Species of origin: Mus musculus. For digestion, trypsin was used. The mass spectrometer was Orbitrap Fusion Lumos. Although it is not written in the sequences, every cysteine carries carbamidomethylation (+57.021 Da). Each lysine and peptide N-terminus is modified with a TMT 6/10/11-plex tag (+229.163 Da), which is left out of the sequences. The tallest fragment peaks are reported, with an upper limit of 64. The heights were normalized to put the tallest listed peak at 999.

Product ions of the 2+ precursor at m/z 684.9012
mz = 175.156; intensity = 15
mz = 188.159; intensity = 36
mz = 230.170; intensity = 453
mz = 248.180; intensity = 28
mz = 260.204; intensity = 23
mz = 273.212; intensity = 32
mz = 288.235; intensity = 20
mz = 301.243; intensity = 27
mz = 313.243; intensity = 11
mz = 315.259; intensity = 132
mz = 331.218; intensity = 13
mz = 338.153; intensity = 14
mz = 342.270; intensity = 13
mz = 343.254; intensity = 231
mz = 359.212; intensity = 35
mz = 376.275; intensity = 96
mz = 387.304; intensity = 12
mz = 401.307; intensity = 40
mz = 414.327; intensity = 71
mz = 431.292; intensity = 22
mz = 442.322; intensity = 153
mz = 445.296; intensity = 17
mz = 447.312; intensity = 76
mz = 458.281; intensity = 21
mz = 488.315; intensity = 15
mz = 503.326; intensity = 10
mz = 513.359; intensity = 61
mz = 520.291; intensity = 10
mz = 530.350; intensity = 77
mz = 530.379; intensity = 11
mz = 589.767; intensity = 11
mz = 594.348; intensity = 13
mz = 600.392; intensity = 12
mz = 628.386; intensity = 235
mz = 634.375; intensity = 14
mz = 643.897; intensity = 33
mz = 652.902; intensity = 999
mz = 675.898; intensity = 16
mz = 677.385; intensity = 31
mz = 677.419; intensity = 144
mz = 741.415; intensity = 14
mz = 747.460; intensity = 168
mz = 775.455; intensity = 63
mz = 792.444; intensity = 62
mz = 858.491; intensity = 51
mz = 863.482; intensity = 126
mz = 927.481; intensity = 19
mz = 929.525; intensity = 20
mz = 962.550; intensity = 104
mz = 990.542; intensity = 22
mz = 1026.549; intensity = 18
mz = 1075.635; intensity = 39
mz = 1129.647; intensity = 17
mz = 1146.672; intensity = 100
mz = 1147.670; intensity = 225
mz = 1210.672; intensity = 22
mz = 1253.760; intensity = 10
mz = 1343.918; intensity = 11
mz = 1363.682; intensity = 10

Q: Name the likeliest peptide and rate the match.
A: LVADFM[Oxidation]AK
Conf.: 99%

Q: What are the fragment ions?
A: 230.170 (whole tag) | 315.259 (a1) | 343.254 (b1) | 376.275 (y1) | 414.327 (a2) | 442.322 (b2) | 447.312 (y2) | 513.359 (b3) | 530.350 (y3-CH4SO) | 594.348 (y3) | 600.392 (a4) | 628.386 (b4) | 652.902 (prec-CH4SO²⁺) | 675.898 (prec-H2O²⁺) | 677.419 (y4-CH4SO) | 741.415 (y4) | 747.460 (a5) | 775.455 (b5) | 792.444 (y5-CH4SO) | 858.491 (b6-CH4SO) | 863.482 (y6-CH4SO) | 927.481 (y6) | 929.525 (b7-CH4SO) | 962.550 (y7-CH4SO) | 1026.549 (y7)

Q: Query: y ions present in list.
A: y1, y2, y3, y4, y6 and y7.

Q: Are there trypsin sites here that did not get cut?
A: The peptide contains none.

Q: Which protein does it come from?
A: Alcohol dehydrogenase 1 (Adh1, P00329), residues 332 to 339.

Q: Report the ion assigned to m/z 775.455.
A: The peak at m/z 775.455 belongs to b5, i.e. the first 5 residues (LVADF), charge 1+.